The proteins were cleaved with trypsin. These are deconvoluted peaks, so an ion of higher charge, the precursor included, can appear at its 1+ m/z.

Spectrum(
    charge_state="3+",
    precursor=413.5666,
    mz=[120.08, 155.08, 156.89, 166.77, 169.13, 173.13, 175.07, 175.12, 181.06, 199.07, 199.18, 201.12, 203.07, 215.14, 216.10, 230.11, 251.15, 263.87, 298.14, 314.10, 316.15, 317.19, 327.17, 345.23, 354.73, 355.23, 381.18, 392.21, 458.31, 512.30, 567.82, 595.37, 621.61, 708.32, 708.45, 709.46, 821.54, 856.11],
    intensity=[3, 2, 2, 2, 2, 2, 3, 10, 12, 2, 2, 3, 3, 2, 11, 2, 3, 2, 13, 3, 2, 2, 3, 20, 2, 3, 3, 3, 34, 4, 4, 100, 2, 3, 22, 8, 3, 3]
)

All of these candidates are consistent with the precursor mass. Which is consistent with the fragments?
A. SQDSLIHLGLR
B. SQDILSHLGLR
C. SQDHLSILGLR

Choice A, SQDSLIHLGLR. Matching b and y ions: 9 for A, 6 for B and 5 for C.

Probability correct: 0.99
Ions assigned: {"internal SL-28": 173.13, "internal DS-28": 175.07, "y1": 175.12, "b2-17": 199.07, "internal SL": 201.12, "internal DS": 203.07, "b2": 216.10, "internal IH": 251.15, "internal DSL-18": 298.14, "b3-17": 314.10, "internal DSL": 316.15, "y3": 345.23, "y6^2": 354.73, "y4": 458.31, "y9^2": 512.30, "y10-17^2": 567.82, "y5": 595.37, "y6": 708.45, "y7": 821.54}